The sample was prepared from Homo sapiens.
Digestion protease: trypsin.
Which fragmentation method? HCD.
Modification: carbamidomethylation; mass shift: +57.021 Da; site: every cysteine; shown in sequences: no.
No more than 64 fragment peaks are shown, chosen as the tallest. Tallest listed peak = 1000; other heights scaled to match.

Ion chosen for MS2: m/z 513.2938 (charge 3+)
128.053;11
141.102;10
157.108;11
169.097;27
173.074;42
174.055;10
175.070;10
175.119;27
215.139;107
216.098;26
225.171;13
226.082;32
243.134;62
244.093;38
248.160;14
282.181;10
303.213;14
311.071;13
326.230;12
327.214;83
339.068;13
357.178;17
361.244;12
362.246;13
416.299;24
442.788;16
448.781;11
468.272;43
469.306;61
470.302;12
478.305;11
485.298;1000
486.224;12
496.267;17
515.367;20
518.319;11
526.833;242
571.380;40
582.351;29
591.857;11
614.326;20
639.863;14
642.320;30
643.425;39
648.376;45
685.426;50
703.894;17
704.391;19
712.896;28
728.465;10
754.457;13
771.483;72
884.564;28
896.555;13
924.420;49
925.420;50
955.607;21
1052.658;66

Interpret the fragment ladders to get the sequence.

Precursor neutral mass is 1536.860 Da (m/z 513.2938, charge state 3+).

Take water plus a proton (19.018) as the start and read the y series from the C-terminus:
y1 175.119: +156.101 = R
y2 303.213: +128.094 = K
y3 416.299: +113.086 = L/I
y4 515.367: +99.068 = V
y5 643.425: +128.058 = Q
y6 771.483: +128.058 = Q
y7 884.564: +113.081 = L/I
y8 955.607: +71.043 = A
y9 1052.658: +97.051 = P
Between the last y ion and the whole peptide (MH+): 485.21 = residues not identified by this step

b ladder, starting at 1.007 for a proton, read from the N-terminus:
b2 243.134: +242.127 = a gap that fits E + L/I, or K + N (order open)
b3 357.178: +114.044 = N
b4 486.224: +129.046 = E

The steps fix [gap 242.127]NEPALQQVLKR, where a mass stands for residues that they leave open. I and L are not distinguished.

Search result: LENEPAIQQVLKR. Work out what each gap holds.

- LE: calculated 242.127, observed 242.127
Peptide mass: 1536.862 Da (calculated).

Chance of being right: 99%
Labelled peaks: 526.833 [y9(2+)]; 215.139 [a2]; 771.483 [y6]; 1052.658 [y9]; 243.134 [b2]; 648.376 [y11(2+)]; 643.425 [y5]; 582.351 [y10-H2O(2+)]; 712.896 [y12(2+)]; 884.564 [y7]; 175.119 [y1]; 416.299 [y3]; 955.607 [y8]; 515.367 [y4]; 704.391 [y12-NH3(2+)]; 357.178 [b3]; 703.894 [y12-H2O(2+)]; 442.788 [y7(2+)]; 303.213 [y2]; 639.863 [y11-NH3(2+)]; 754.457 [y6-NH3]; 486.224 [b4]; 478.305 [y8(2+)]; 518.319 [y9-NH3(2+)]; 157.108 [y1-H2O]; 282.181 [internal PAI]